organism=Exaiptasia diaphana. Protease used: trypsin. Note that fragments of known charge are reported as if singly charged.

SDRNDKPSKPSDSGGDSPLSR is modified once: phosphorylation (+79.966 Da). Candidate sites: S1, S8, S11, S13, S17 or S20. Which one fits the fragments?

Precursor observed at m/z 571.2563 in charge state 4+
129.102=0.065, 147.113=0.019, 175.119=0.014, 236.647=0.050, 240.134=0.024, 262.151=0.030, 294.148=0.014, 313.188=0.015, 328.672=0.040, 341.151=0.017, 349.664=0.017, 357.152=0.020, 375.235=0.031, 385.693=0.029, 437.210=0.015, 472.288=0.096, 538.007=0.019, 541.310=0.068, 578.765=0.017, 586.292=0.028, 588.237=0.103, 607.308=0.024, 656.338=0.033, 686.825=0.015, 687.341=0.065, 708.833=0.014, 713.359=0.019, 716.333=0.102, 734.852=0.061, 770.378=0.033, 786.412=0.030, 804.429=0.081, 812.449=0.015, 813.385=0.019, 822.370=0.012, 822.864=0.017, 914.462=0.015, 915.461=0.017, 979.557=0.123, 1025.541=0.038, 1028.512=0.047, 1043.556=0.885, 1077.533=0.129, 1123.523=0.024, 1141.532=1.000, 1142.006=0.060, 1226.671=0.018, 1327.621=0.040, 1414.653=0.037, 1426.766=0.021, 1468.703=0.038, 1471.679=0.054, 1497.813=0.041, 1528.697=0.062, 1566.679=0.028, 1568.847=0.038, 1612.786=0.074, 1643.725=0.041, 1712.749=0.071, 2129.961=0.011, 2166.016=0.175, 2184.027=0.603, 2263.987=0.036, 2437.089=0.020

The evidence from y4++ at 236.647, y3+ at 375.235 and y4+ at 472.288 fits S17 and not S20. A fit to b14+ at 1471.679, b15+ at 1528.697 and b16+ at 1643.725 is obtained with S17 and not with S13. The site that agrees with b14+ at 1471.679, b15+ at 1528.697 and b16+ at 1643.725 is S17 and not S11. Answer: S17 (SDRNDKPSKPSDSGGDS[Phospho]PLSR).

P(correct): 99%
Annotated peaks: 175.119 -> y1+, 236.647 -> y4++, 262.151 -> y2+, 313.188 -> internal KPS, 328.672 -> y6-H3PO4++, 349.664 -> b6-H2O++, 375.235 -> y3+, 385.693 -> y8-H3PO4++, 472.288 -> y4+, 541.310 -> y5-H3PO4+, 578.765 -> y12-H3PO4++, 588.237 -> b5+, 656.338 -> y6-H3PO4+, 713.359 -> y7-H3PO4+, 716.333 -> b6+, 734.852 -> y15-H3PO4++, 770.378 -> y8-H3PO4+, 813.385 -> b7+, 822.370 -> b16++, 1028.512 -> b9+, 1327.621 -> b12+, 1414.653 -> b13+, 1468.703 -> y15-H3PO4+, 1471.679 -> b14+, 1528.697 -> b15+, 1566.679 -> y15+, 1643.725 -> b16+, 1712.749 -> b17-H3PO4+